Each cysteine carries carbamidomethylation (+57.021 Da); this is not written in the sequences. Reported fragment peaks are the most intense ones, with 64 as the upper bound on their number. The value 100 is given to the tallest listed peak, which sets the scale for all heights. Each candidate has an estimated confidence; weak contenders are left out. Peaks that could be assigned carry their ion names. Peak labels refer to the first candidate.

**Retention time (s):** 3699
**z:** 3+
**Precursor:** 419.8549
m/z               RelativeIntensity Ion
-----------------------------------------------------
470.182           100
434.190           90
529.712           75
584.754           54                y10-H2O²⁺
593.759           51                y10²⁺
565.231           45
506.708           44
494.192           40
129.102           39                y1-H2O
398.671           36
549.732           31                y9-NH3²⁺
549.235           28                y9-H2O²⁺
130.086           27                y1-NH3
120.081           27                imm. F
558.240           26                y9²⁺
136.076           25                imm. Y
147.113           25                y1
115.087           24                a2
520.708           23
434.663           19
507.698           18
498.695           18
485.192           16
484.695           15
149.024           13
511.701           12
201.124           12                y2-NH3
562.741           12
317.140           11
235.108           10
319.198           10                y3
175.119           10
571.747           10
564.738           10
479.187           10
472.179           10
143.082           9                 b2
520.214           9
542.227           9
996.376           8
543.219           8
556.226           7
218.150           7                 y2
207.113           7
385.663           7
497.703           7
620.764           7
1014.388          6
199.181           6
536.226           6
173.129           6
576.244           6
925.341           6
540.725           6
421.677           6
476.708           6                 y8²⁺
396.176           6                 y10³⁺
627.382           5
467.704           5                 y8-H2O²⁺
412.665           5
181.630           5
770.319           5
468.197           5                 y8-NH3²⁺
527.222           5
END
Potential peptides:
1. AAYFGIYDTAK with a calcium ion in place of two protons (+37.947 Da); the site is not settled (0.90)
Measured neutral mass: 1256.543 Da

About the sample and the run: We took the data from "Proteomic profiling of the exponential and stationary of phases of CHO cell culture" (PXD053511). Source organism: Cricetulus griseus. A non-antibody-producing CHO-K1GS cell line was grown in shake flasks to compare the proteome of exponential and stationary growth phases. Cells were harvested at 96 h (exponential, n = 4 flasks) and at 168 h (stationary, n = 4 flasks) after seeding. Sample details: strain: CHO-K1GS (non-antibody producing); material: cell pellet; medium: CD FortiCHO with 4 mM L-glutamine; treatment: cycloheximide before harvest; dose: 100 µg/ml for 5 min; time: 96 h (exponential phase). Cleaved with trypsin. Instrument = Orbitrap Eclipse; fragmentation = HCD.